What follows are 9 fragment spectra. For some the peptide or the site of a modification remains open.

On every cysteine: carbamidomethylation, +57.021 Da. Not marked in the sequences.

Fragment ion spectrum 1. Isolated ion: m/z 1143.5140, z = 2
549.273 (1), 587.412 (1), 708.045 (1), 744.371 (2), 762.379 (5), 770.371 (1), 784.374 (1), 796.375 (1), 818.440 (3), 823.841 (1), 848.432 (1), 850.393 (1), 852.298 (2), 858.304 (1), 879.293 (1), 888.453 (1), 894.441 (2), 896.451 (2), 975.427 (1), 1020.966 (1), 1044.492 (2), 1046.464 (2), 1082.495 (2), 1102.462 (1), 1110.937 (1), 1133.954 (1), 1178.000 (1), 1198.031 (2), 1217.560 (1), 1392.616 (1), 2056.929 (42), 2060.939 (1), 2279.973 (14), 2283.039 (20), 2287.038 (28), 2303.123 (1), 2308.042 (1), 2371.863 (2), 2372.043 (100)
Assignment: TQPPEEETLSQAPESEEEQK (uncertain, 60%)
Marked peaks: 975.427 y8, 1046.464 y9, 2056.929 y18

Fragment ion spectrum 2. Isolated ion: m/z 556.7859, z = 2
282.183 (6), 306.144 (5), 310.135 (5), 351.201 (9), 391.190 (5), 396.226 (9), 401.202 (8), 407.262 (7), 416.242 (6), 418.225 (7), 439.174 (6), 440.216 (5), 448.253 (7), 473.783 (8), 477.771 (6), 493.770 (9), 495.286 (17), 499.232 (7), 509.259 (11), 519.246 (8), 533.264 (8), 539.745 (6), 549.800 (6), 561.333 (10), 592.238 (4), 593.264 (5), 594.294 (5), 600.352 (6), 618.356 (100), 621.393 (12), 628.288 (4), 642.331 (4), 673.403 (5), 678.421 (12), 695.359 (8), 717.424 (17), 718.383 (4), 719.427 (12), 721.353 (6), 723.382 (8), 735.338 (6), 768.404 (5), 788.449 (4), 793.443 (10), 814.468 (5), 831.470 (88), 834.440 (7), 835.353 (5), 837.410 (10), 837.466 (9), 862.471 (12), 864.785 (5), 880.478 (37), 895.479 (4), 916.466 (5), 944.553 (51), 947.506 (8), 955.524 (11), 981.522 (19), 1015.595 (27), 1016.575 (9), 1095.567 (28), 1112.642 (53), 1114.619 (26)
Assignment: MTSDGTLFIK (probable, 90%)
Error: -1.0 ppm | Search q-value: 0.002
Marked peaks: 407.262 y3, 621.393 y5, 678.421 y6, 793.443 y7, 880.478 y8, 981.522 y9, 862.471 y8-H2O, 835.353 b8-H2O

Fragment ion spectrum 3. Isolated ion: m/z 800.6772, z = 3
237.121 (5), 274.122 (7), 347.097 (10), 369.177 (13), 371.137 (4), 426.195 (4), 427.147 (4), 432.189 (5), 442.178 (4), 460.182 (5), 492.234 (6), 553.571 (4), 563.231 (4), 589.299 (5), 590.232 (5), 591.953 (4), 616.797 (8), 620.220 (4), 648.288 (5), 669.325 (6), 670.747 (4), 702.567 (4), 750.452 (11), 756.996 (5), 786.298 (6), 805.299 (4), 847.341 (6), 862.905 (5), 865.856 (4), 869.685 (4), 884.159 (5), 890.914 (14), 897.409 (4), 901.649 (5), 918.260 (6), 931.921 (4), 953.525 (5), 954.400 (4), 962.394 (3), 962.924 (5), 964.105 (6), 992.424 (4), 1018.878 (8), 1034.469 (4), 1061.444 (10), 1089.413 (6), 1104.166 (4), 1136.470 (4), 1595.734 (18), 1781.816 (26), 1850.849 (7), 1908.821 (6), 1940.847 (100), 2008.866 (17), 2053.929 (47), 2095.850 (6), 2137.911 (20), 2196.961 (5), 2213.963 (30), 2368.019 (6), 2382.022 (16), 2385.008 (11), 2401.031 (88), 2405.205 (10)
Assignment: GECLCGQCVCHSSDFGKITGK (probable, 90%)
Error: -1.2 ppm | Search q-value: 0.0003
Marked peaks: 750.452 y7, 1595.734 y14, 890.914 y16 2+, 1940.847 y17, 2053.929 y18, 2213.963 y19, 460.182 b4, 620.220 b5, 805.299 b7, 2095.850 b18, 442.178 b4-H2O, 432.189 a4

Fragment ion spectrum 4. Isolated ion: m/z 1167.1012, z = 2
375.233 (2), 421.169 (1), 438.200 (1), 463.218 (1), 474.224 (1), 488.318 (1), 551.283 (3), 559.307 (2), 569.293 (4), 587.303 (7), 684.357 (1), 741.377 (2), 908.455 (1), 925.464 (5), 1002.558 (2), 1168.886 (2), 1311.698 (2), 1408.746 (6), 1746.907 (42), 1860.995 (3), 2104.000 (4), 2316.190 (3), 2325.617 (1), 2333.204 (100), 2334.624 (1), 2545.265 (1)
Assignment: GESLSLPGPSPPPDGTEQVIISR (probable, 90%)
Error: -1.4 ppm | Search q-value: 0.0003
Marked peaks: 375.233 y3, 488.318 y4, 1002.558 y9, 1311.698 y12, 1408.746 y13, 1746.907 y17, 474.224 b5, 587.303 b6, 684.357 b7, 741.377 b8, 925.464 b10, 569.293 b6-H2O, 559.307 a6, 2333.204 precursor

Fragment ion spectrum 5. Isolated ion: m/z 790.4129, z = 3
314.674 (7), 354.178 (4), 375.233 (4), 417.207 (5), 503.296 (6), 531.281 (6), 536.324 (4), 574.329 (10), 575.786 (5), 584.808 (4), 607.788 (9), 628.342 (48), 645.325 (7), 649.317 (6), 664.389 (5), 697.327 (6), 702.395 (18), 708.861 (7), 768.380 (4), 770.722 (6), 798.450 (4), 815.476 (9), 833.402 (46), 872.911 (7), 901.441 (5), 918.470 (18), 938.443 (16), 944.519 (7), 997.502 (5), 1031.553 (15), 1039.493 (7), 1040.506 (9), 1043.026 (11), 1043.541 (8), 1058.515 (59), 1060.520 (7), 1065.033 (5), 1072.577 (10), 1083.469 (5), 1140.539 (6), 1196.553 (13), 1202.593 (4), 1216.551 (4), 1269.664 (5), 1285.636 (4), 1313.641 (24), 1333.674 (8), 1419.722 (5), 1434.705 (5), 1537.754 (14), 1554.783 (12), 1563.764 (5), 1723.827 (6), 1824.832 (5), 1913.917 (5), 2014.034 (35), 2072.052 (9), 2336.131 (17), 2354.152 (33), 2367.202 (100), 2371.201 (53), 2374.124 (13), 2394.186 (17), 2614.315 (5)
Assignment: EIEDKPVATSNIQELQAQISR (probable, 90%)
Error: -2.8 ppm | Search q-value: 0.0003
Marked peaks: 375.233 y3, 503.296 y4, 574.329 y5, 702.395 y6, 815.476 y7, 944.519 y8, 1072.577 y9, 1554.783 b14, 798.450 y7-NH3, 1537.754 b14-NH3

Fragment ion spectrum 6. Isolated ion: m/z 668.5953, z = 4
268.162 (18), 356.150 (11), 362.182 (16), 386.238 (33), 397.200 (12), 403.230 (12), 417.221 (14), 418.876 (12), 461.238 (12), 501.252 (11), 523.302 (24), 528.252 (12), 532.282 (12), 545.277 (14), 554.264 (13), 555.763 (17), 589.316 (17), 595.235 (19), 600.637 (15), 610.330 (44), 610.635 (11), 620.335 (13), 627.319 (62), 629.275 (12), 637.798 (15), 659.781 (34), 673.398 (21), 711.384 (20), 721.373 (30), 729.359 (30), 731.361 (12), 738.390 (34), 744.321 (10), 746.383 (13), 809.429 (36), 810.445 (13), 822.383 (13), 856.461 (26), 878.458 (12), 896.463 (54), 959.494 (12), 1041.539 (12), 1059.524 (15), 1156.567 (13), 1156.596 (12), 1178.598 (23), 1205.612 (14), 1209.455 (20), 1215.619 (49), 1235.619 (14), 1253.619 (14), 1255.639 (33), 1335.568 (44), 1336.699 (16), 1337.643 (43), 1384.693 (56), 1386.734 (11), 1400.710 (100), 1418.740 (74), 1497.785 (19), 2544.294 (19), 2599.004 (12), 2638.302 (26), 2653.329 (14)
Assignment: QIHMVHKPGLYNPPYSAQSHPAAK (secure, 99%)
Error: +1.2 ppm | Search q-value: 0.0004
Marked peaks: 386.238 y4, 523.302 y5, 610.330 y6, 738.390 y7, 809.429 y8, 896.463 y9, 1059.524 y10, 1156.567 y11, 1253.619 y12, 627.319 y12 2+, 721.373 y20 3+, 1215.619 y22 2+, 746.383 b6, 1418.740 b12, 878.458 y9-H2O, 1235.619 y12-H2O, 362.182 b3-NH3, 729.359 b6-NH3, 856.461 b7-H2O, 1400.710 b12-H2O, 1497.785 b13-H2O, 545.277 internal PGLYN

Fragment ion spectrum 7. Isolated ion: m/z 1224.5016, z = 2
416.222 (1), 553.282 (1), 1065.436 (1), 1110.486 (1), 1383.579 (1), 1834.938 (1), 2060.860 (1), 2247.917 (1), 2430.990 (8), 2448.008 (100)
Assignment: NSADGLNMFDGTDSCYFHSGPR (uncertain, 60%)
Marked peaks: 416.222 y4, 553.282 y5, 1110.486 y9, 1383.579 y12, 2060.860 y18, 1065.436 b10, 2448.008 precursor

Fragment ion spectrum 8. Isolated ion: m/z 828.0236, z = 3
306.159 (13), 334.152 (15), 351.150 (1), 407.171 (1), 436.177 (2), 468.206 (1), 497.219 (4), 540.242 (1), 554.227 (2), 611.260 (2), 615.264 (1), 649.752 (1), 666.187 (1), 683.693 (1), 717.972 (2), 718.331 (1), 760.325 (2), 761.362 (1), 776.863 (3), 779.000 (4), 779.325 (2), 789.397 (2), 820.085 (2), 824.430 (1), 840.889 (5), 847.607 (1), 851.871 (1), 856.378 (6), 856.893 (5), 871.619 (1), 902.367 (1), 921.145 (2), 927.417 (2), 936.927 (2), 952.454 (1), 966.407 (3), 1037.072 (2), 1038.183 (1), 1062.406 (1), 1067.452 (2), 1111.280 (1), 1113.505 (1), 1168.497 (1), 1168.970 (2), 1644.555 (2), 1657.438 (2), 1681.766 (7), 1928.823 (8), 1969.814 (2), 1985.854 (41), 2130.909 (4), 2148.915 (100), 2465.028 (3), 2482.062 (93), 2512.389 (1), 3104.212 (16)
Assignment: FWYGGCGGNENKFGSQKECEK (probable, 90%)
Error: +0.5 ppm | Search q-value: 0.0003
Marked peaks: 436.177 y3, 856.378 y15 2+, 1928.823 y17, 1985.854 y18, 2148.915 y19, 779.000 y20 3+, 334.152 b2, 497.219 b3, 611.260 b5, 1168.497 b20 2+, 927.417 y16-H2O 2+, 2130.909 y19-H2O, 779.325 b14-NH3 2+, 306.159 a2, 2482.062 precursor, 407.171 internal WYG

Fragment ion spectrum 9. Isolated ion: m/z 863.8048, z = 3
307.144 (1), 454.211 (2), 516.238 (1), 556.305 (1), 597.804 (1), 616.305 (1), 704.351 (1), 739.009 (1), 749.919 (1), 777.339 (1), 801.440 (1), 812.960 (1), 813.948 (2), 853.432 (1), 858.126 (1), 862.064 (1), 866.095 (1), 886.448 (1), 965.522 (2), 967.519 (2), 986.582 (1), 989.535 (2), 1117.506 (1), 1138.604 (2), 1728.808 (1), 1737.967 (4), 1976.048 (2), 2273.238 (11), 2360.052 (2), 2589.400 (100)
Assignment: STKPSLSPSKPQSSLVIPTSLFCK (probable, 90%)
Error: +1.6 ppm | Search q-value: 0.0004
Marked peaks: 307.144 y2, 454.211 y3, 965.522 y8, 1976.048 y18, 2273.238 y21, 812.960 b16 2+, 1737.967 b17, 858.126 precursor-NH3 3+, 2589.400 precursor

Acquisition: The sample under study is from Homo sapiens. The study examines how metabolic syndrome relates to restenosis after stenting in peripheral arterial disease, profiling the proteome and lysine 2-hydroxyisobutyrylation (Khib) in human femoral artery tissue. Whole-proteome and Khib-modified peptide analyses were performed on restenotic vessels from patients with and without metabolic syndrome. Tissue ground in liquid nitrogen, lysed in Triton X-100 buffer with protease inhibitors, acetone precipitated, trypsin digested, reduced and alkylated, desalted on Strata X SPE; Khib peptide enrichment for the modification analysis; timsTOF Pro LC-MS/MS. Protease for the digest: trypsin. Spectra were acquired on timsTOF Pro. Note that fragments of known charge are reported as if singly charged.